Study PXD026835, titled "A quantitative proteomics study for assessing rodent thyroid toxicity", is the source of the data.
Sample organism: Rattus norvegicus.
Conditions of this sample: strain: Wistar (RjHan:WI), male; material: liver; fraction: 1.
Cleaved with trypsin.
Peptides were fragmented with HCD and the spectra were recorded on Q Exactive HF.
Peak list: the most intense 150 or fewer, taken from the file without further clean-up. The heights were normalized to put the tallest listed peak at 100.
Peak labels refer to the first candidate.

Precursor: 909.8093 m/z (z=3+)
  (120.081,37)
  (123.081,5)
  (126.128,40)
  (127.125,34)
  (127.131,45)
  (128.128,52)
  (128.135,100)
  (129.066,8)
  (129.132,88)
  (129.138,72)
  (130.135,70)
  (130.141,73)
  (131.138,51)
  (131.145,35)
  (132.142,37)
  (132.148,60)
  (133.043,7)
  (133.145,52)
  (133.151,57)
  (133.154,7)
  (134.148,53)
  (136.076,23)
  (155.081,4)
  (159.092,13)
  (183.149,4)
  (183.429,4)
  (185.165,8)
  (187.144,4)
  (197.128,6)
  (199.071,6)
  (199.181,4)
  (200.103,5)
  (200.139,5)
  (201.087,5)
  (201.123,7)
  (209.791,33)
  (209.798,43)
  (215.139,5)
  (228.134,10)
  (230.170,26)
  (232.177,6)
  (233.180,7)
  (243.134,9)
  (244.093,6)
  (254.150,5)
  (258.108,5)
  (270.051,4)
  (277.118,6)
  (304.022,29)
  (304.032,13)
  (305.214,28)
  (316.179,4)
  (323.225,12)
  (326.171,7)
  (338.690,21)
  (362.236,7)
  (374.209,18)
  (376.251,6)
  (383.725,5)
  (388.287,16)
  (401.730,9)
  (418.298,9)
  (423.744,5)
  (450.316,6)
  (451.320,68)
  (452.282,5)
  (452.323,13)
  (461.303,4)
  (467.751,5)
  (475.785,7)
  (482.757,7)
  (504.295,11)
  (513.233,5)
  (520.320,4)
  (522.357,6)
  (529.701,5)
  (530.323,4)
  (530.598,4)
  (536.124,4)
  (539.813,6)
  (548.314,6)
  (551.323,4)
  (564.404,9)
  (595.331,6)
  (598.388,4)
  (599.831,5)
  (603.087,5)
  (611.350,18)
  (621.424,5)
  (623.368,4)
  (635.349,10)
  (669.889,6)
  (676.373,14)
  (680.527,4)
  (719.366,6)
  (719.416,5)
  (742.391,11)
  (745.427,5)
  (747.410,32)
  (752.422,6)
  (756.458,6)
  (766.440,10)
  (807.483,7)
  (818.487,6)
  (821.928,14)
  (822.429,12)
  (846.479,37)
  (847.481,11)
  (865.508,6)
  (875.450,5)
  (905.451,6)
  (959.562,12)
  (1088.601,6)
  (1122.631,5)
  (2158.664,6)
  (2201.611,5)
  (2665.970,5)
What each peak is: 451.320 is y1 +K[+304.2071], 611.350 is y2 +C[+57.0215], 742.391 is y3 +M, 905.451 is y4 +Y, 362.236 is b1 +[+304.2071]-G, 548.314 is b2 +W, 676.373 is b3 +Q, 747.410 is b4 +A, 846.479 is b5 +V, 959.562 is b6 +I, 1088.601 is b7 +E, 520.320 is a2, 719.416 is a4, 818.487 is a5, 120.081 is immonium F, 133.043 is immonium C(cam), 136.076 is immonium Y, 159.092 is immonium W, 305.214 is tag ion, 126.128 is tag reporter, 127.125 is tag reporter, 127.131 is tag reporter, 128.128 is tag reporter, 128.135 is tag reporter, 129.132 is tag reporter, 129.138 is tag reporter, 130.135 is tag reporter, 130.141 is tag reporter, 131.138 is tag reporter, 131.145 is tag reporter, 132.142 is tag reporter, 132.148 is tag reporter, 133.145 is tag reporter, 133.151 is tag reporter, 133.154 is tag reporter, 134.148 is tag reporter, 452.323 is y1 isotope, 847.481 is b5 isotope
Best match: [+304.2071]-GWQAVIETNLTGTFYMC[+57.0215]K[+304.2071]
Probability correct: 0.99
Next best: none
Molecular formula: C111[13C]14H193N25[15N]4O34S2; Calculated mass: 2726.4057 Da; Cleavages seen: 11 of 17; Source protein: Peroxisomal trans-2-enoyl-CoA reductase (Pecr, Q9WVK3); Protein positions: 123-140; Taxon: Rattus norvegicus; Observed mass: 2726.406 Da